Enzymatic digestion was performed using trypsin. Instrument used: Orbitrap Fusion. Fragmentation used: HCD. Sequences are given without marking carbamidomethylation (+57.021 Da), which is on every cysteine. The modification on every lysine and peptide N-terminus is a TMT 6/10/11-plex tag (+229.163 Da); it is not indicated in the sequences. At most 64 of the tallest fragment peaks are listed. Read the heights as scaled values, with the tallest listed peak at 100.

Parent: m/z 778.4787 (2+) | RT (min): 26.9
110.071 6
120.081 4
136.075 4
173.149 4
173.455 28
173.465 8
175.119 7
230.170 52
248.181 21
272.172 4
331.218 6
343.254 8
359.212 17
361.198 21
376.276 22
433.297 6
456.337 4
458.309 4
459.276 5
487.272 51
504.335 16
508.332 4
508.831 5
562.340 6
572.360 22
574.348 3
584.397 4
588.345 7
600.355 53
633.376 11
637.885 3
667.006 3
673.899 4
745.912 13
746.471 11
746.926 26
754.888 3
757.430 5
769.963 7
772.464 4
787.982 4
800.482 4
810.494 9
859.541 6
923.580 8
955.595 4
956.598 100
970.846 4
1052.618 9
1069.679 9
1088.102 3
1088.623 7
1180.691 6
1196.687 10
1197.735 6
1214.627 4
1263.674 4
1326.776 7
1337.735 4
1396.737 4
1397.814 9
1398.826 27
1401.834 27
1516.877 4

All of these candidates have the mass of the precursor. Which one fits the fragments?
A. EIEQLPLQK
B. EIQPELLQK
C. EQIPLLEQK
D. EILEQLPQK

Option C, EQIPLLEQK. b and y ions that find a matching peak: 7 for A, 9 for B, 13 for C and 6 for D.

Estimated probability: 0.99
Identified fragments: 230.17 cleaved tag; 331.22 a1; 359.21 b1; 376.28 y1; 459.28 a2; 487.27 b2; 504.34 y2; 572.36 a3; 600.36 b3; 633.38 y3; 769.96 precursor-NH3++; 810.49 b5; 859.54 y5; 923.58 b6; 956.60 y6; 1052.62 b7; 1069.68 y7; 1197.74 y8